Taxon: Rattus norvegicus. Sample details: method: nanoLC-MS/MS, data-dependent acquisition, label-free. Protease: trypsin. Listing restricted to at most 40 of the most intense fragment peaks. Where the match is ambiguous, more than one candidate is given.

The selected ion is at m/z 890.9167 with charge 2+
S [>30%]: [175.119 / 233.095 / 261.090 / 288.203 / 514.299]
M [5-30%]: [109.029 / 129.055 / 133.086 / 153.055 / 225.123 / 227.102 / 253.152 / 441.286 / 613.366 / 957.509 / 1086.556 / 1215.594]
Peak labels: 175.119 = y1 +R; 288.203 = y2 +I; 514.299 = y4 +PE; 613.366 = y5 +V; 261.090 = b2 +ME; 957.509 = y8-CH4SO; 1086.556 = y9-CH4SO; 1215.594 = y10-CH4SO; 233.095 = a2; 227.102 = internal-PE
Putative peptide: MELQEENM[+15.9949]FVPEIR
Conf.: 0.90
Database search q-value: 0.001
Taxon: Rattus norvegicus
Observed mass: 1779.819 Da